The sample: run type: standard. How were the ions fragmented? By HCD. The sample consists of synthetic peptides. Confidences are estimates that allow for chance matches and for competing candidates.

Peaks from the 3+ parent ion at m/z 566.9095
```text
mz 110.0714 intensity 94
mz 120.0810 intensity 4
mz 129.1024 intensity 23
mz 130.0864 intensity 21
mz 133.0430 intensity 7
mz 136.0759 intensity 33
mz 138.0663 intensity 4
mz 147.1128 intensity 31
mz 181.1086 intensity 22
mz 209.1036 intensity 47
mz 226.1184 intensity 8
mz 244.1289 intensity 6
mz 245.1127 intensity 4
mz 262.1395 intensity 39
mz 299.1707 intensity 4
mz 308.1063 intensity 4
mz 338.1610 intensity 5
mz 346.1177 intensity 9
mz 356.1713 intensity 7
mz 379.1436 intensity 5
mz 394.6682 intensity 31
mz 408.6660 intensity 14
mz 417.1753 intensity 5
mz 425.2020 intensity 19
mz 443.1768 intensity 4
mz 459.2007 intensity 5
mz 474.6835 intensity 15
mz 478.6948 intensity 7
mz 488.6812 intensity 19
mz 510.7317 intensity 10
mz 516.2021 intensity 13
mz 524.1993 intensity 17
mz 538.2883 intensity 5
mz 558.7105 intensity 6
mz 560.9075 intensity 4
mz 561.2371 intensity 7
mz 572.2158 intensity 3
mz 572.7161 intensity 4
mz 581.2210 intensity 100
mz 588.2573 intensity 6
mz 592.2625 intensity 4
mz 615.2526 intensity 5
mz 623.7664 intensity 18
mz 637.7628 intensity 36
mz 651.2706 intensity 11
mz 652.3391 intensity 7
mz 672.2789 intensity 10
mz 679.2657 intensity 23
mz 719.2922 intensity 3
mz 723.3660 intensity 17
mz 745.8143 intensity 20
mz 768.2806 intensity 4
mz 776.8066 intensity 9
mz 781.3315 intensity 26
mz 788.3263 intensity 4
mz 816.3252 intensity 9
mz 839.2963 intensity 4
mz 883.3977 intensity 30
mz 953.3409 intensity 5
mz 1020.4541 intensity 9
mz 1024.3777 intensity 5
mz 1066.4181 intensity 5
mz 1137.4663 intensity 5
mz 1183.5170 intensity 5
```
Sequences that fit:
* HAFC[Carbamidomethyl]YHC[Carbamidomethyl]ANLYDK (confident)
Modifications: carbamidomethylation on C4 and carbamidomethylation on C7
Molecular formula: C75H103N21O21S2
Cleavages seen: 12 of 12
Precursor neutral mass: 1697.707 Da
Order not fixed by the main ion series: none
Annotated peaks:
* 110.0714 = imm H
* 120.0810 = imm F
* 129.1024 = y1-H2O
* 130.0864 = y1-NH3
* 133.0430 = imm C(cam)
* 136.0759 = imm Y
* 147.1128 = y1
* 181.1086 = a2
* 209.1036 = b2
* 244.1289 = y2-H2O
* 245.1127 = y2-NH3
* 262.1395 = y2
* 299.1707 = internal-ANL
* 308.1063 = internal-FC[Carbamidomethyl]
* 338.1610 = b3-H2O
* 346.1177 = internal-C[Carbamidomethyl]AN
* 356.1713 = b3
* 379.1436 = internal-AFC[Carbamidomethyl]
* 408.6660 = b6^2
* 425.2020 = y3
* 459.2007 = internal-C[Carbamidomethyl]ANL
* 488.6812 = b7^2
* 510.7317 = y8^2
* 516.2021 = b4
* 524.1993 = b8^2
* 538.2883 = y4
* 560.9075 = p-H2O^3
* 561.2371 = p-NH3^3
* 572.2158 = b9-H2O^2
* 572.7161 = b9-H2O^2 13C
* 581.2210 = b9^2
* 592.2625 = y9^2
* 637.7628 = b10^2
* 651.2706 = a5
* 672.2789 = y10^2
* 679.2657 = b5
* 719.2922 = b11^2
* 723.3660 = y6
* 745.8143 = y11^2
* 776.8066 = b12^2
* 781.3315 = y12^2
* 788.3263 = a6
* 816.3252 = b6
* 883.3977 = y7
* 1020.4541 = y8
* 1183.5170 = y9